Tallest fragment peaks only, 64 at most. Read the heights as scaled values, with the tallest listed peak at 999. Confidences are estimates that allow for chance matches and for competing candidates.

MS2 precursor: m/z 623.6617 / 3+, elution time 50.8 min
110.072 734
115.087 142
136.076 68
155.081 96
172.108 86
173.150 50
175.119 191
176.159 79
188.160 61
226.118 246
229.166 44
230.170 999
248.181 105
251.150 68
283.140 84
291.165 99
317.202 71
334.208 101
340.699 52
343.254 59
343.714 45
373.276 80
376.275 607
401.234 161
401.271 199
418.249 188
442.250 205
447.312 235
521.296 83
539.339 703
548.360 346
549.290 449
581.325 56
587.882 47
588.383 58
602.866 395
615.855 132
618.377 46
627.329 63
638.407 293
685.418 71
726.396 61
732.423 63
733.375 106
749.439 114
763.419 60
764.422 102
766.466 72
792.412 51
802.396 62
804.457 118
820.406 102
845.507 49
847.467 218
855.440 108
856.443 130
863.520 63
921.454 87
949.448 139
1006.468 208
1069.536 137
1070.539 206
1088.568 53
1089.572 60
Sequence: [TMT6plex]-STMPSSEGPQVYK[TMT6plex]
P(correct): 99%
Modified residues: a TMT 6/10/11-plex tag on the N-terminus and a TMT 6/10/11-plex tag on K13 | Theoretical neutral mass: 1867.9755 Da | Precursor mass error: -6.6 ppm | Bond coverage: 11 of 12 | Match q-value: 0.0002 | Order taken from the database: P4-S5
Fragment ions:
136.076: Y immonium
230.170: intact tag
283.140: int. GPQ
317.202: b1
376.275: y1
418.249: b2
521.296: a3
539.339: y2
549.290: b3
638.407: y3
733.375: b5
749.439: y4-NH3
766.466: y4
792.412: a6
802.396: b6-H2O
820.406: b6
863.520: y5
921.454: a7
949.448: b7
1006.468: b8

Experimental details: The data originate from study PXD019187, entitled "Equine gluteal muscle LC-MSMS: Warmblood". Taxonomy: Equus caballus. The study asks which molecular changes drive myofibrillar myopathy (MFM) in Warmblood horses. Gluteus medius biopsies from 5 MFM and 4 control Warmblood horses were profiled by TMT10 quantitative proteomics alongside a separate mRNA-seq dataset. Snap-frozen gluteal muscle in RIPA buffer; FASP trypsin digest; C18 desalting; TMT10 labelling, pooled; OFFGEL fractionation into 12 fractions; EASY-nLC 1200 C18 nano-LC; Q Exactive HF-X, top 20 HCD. Sample details: strain: Warmblood; material: gluteus medius muscle; mixed groups: myofibrillar myopathy and control horses in one TMT10 set; extract: RIPA buffer protein extract, tryptic peptides. Cleaved with trypsin.